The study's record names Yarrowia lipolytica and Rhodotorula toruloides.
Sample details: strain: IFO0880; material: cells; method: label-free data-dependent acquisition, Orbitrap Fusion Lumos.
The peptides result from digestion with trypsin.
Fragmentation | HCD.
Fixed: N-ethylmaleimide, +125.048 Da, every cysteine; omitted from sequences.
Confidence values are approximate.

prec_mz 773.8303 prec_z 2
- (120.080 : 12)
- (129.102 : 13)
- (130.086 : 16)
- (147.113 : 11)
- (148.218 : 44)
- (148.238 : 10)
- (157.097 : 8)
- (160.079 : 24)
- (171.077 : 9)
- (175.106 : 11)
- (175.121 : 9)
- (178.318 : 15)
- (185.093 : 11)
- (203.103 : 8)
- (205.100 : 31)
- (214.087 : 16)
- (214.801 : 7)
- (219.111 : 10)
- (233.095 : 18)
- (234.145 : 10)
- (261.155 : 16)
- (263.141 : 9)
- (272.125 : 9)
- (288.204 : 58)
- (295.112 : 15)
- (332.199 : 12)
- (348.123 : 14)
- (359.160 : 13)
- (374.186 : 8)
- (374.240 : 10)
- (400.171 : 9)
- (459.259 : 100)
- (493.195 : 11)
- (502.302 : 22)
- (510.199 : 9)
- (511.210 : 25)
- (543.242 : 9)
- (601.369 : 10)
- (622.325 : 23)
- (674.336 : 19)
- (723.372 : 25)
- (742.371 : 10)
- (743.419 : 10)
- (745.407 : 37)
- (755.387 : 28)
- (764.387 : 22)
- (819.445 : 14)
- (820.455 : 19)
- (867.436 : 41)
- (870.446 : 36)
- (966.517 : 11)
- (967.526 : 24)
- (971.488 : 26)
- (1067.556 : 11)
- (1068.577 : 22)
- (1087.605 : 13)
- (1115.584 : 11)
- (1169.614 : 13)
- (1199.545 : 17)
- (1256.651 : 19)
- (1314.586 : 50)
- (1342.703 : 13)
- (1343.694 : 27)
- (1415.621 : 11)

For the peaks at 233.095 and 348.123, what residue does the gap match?
The peaks are 115.028 apart, matching aspartate (D) with residue mass 115.027.

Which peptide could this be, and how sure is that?
MTDCTFTYPGASK
Reliability: 0.99
Could also be: none close

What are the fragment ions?
459.259 y5 | 1314.586 y11 | 870.446 y8 | 205.100 a2 | 971.488 y9 | 723.372 y7 | 622.325 y6 | 233.095 b2 | 1199.545 y10 | 130.086 y1-NH3 | 348.123 b3 | 129.102 y1-H2O | 120.080 immonium F | 147.113 y1 | 1415.621 y12 | 234.145 y2

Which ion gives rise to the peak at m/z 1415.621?
For m/z 1415.621, the assignment is y12: the last 12 residues (TDCTFTYPGASK), charge 1+.

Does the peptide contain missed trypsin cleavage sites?
No.

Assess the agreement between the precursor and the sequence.
m/z calculated: 773.8313. Resulting error: -1.2 ppm.